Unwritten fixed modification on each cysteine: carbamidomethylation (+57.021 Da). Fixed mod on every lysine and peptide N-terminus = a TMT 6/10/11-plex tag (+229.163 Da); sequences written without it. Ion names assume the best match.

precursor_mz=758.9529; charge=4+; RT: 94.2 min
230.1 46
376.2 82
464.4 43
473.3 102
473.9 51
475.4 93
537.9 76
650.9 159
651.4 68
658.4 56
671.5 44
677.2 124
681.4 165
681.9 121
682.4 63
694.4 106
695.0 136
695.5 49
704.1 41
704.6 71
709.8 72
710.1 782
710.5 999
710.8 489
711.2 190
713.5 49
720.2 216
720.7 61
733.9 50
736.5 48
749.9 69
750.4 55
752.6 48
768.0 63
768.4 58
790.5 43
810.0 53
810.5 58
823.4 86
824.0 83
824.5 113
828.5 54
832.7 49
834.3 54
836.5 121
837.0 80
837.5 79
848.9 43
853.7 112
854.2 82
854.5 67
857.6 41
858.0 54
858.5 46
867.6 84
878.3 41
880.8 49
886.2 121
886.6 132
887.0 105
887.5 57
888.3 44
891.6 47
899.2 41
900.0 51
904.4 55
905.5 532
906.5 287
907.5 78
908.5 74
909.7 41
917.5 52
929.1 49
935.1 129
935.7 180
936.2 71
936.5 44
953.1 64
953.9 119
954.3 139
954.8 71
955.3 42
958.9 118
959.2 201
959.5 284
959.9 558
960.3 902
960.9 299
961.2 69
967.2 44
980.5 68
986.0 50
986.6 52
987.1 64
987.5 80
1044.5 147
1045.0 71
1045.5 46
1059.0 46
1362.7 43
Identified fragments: 376.2 is y1 +K, 475.4 is y2 +V, 832.7 is y3 +K, 473.3 is y4(2+) +L, 650.9 is y7(2+) +PEE, 694.4 is y8(2+) +S, 768.0 is y9(2+) +F, 836.5 is y10(2+) +H, 710.5 is y12(3+) +VK, 824.5 is y15(3+) +NLD, 464.4 is b2 +FS, 790.5 is b5 +VNL, 905.5 is b6 +D, 681.4 is b8(2+) +VK, 823.4 is b10(2+) +HF, 1044.5 is b14(2+), 853.7 is b16(3+) +LK, 986.6 is b7-18, 987.5 is b7-17, 677.2 is b4 or y11(3+), 886.6 is y17(3+) or b17(3+), 906.5 is b6 isotope
Proposed peptide: FSVNLDVKHFSPEELKVK, very strong
Modified residues: only the fixed ones; Formula: C130[13C]16H234N28[15N]4O36; Calculated mass: 3031.7882 Da; Explained intensity: 30%

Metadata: The study's record names Homo sapiens and Bos taurus. Proteins were digested with trypsin. For these measurements the instrument was Orbitrap Fusion Lumos and fragmentation was done by CID. The fragment scans are low resolution (about ±0.5 m/z).